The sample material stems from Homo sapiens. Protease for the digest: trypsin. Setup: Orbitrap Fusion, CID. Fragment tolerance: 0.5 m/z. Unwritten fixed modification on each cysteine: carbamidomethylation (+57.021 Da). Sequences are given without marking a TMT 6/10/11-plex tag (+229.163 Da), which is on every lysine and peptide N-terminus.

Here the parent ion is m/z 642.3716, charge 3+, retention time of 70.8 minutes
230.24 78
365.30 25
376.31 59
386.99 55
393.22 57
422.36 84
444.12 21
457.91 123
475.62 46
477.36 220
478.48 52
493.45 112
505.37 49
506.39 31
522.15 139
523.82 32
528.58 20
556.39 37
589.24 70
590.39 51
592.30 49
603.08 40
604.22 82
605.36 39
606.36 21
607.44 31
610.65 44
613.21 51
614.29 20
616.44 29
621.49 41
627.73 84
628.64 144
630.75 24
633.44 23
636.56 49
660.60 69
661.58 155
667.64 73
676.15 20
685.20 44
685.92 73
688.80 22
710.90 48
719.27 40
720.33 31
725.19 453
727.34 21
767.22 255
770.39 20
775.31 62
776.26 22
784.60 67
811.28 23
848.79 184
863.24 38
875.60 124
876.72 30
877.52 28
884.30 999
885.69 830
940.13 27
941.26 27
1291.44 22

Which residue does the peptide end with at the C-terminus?
Lysine [K].

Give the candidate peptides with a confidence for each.
YYGSYLKDTK
Conf.: high, 99%

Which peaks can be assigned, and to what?
a1: 365.30
y1: 376.31
b1: 393.22
y2: 477.36
y2 iso1: 478.48
b2: 556.39
y3: 592.30
b7(2+): 667.64
b8(2+): 725.19
y9(2+): 767.22